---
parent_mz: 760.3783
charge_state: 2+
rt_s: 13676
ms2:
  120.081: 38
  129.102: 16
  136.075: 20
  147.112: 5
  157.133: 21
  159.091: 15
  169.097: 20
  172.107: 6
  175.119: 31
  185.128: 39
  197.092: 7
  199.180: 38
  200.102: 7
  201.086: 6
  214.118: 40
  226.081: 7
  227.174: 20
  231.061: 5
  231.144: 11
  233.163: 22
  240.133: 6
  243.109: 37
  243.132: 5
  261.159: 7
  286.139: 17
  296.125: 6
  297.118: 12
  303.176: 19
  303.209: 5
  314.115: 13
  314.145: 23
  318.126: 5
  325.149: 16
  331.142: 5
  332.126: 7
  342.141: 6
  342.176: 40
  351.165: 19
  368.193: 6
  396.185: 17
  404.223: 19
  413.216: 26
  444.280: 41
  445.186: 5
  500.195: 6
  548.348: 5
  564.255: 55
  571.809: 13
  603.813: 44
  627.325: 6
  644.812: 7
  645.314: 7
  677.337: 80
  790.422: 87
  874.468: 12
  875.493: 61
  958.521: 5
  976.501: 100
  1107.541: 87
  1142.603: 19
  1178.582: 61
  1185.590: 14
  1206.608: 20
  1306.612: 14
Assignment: VNQAMWLLC[Carbamidomethyl]TGAR (prob. 99%)
Formula: C65H106N20O18S2
Monoisotopic mass: 1518.7435 Da
Precursor error: -1.0 ppm
Precursor neutral mass: 1518.742 Da
Annotated peaks:
- 159.091: immonium W
- 172.107: int. QA-CO
- 175.119: y1
- 197.092: b2-NH3
- 199.180: int. LL-CO
- 200.102: int. QA
- 214.118: b2
- 227.174: int. LL
- 243.109: int. NQ
- 303.176: y3
- 314.145: int. NQA
- 318.126: int. MW
- 325.149: b3-NH3
- 331.142: int. QAM
- 342.176: b3
- 396.185: b4-NH3
- 404.223: y4
- 413.216: b4
- 445.186: int. NQAM
- 564.255: y5
- 644.812: y11-H2O++
- 645.314: y11-NH3++
- 677.337: y6
- 790.422: y7
- 976.501: y8
- 1107.541: y9
- 1178.582: y10

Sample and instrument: Sample: Trichoplax sp. H2. Conditions of this sample: material: whole animals. Proteins were subjected to digestion with trypsin. Spectra were recorded on Q Exactive using HCD fragmentation.